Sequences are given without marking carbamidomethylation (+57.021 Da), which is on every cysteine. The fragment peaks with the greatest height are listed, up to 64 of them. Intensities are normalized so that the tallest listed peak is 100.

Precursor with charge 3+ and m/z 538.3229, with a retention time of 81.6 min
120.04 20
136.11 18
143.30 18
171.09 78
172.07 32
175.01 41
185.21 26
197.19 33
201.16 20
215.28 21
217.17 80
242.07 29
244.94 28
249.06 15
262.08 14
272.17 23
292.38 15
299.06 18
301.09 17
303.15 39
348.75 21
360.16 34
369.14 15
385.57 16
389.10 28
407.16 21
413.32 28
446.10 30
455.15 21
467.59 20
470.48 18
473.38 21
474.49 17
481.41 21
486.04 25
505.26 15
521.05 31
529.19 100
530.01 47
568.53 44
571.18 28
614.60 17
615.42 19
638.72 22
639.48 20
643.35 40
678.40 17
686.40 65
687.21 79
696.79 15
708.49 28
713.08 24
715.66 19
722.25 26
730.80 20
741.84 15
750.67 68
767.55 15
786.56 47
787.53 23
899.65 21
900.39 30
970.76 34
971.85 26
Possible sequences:
1. LGASGSAVALAWLLKR (near certain, 99%)
PTMs: none; Formula: C74H125N21O19; Monoisotopic mass: 1611.9461 Da; Intensity explained: 44%; Backbone bonds with an ion: 11 of 15; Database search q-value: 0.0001; Measured neutral mass: 1611.947 Da
Fragment ions:
y4	529.19
b2	171.09
y15^2	750.67
y13^2	686.40
y6	786.56
y4 iso1	530.01
y1	175.01
b8 or y12^2	643.35
y2	303.15
y8	970.76
b3	242.07
y10^2	571.18
y14^2	722.25
y8 iso1	971.85
y8^2	486.04
y6 iso1	787.53
b6-H2O	455.15
b6	473.38
y7	899.65
b9-H2O^2	348.75
y11^2	614.60

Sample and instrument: The specimen is from Methylorubrum extorquens PA1. Experimental condition: strain: PA1; material: bacterial cells. Proteolytic enzyme: trypsin. How were the spectra acquired? On Orbitrap Fusion, using HCD. Low-resolution MS/MS; allow 0.5 m/z on fragment masses.